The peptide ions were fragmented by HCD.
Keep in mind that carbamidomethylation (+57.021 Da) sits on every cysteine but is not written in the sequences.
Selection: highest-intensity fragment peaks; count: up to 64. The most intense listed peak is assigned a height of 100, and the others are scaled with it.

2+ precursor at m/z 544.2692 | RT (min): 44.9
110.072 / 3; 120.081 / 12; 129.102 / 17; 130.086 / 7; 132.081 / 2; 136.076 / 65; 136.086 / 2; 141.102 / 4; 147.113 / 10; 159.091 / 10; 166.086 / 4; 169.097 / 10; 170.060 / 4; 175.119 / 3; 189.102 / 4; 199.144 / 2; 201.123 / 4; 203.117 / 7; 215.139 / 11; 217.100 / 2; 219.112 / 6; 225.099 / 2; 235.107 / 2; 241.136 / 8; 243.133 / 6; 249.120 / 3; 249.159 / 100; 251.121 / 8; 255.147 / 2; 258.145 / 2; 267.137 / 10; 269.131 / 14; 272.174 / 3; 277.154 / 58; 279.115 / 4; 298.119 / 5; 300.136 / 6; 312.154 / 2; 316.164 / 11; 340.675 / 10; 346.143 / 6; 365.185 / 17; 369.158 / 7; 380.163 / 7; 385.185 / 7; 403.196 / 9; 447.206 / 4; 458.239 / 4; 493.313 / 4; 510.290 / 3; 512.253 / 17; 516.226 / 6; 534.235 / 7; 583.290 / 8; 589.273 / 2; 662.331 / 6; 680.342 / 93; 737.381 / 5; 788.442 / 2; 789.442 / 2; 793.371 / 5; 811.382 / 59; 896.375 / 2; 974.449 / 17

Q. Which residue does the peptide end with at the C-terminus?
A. Lysine (K).

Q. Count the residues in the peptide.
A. The peptide is 9 residues long.

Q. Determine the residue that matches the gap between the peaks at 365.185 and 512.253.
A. Observed difference: 147.068. Matching residue: phenylalanine (F). Residue mass: 147.068.

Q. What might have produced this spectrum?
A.
1. IYMPAFSMK (confidence 0.99)

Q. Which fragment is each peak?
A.
mz,ion
120.081,Imm-F
129.102,y1-H2O
130.086,y1-NH3
136.076,Imm-Y
141.102,int(PA-CO)
147.113,y1
169.097,int(PA)
219.112,int(AF)
235.107,int(FS)
249.159,a2
277.154,b2
300.136,int(MPA)
316.164,int(PAF)
340.675,y6++
365.185,y3
403.196,int(PAFS)
447.206,int(MPAF)
512.253,y4
534.235,int(PAFSM)
583.290,y5
662.331,y6-H2O
680.342,y6
793.371,y7-H2O
811.382,y7
974.449,y8

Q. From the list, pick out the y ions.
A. y1, y3, y4, y5, y6, y7 and y8.

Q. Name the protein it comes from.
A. Alpha-N-acetylneuraminide alpha-2,8-sialyltransferase (ST8SIA1, Q92185), residues 218 to 226.